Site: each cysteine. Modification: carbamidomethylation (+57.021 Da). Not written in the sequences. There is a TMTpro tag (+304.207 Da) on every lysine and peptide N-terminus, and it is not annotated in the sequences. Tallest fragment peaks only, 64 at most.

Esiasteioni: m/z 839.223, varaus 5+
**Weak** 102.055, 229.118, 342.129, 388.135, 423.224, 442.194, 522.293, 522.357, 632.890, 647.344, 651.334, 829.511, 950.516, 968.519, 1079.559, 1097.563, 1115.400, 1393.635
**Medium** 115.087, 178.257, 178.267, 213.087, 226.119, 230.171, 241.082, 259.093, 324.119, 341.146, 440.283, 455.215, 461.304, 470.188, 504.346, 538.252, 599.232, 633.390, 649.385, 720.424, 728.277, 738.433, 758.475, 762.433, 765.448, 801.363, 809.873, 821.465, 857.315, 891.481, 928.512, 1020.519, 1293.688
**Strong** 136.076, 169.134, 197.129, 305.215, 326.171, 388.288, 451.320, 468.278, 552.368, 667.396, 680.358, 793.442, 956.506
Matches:
#1 YPDLYPQDEEEEEEAKPVEPVEETADTK: 0.90
Modifications: only the fixed ones; Share of listed intensity explained: 84%; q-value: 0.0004; Protein match: Mitochondrial intermembrane space import and assembly protein 40 (Chchd4, Q8VEA4); Species: Mus musculus
Peaks accounted for: 451.32 (y1), 552.37 (y2), 667.40 (y3), 738.43 (y4), 968.52 (y6), 1097.56 (y7), 1293.69 (y9), 647.34 (y9++), 468.28 (b1), 680.36 (b3), 793.44 (b4), 956.51 (b5), 649.39 (y3-H2O), 720.42 (y4-H2O), 821.47 (y5-H2O), 950.52 (y6-H2O), 1079.56 (y7-H2O), 440.28 (a1), 765.45 (a4), 928.51 (a5), 169.13 (PV-CO internal), 197.13 (PV internal), 213.09 (PD internal), 226.12 (PQ internal), 229.12 (DL internal), 241.08 (EE-H2O internal), 259.09 (EE internal), 326.17 (PDL internal), 341.15 (PQD internal), 388.14 (EEE internal), 423.22 (PVEP internal), 455.22 (EPVE internal), 470.19 (PQDE internal), 504.35 (AK internal), 522.29 (PVEPV internal), 599.23 (PQDEE internal), 633.39 (EAK internal), 651.33 (PVEPVE internal), 728.28 (PQDEEE internal), 758.48 (KPVE internal), 762.43 (EEAK internal), 102.06 (E immonium), 136.08 (Y immonium), 305.22 (tag ion)

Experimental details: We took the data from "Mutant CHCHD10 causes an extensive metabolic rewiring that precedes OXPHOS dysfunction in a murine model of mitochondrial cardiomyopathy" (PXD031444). Species sampled: Mus musculus. Proteolysis: trypsin. MS/MS on Orbitrap Fusion Lumos, fragmentation by HCD.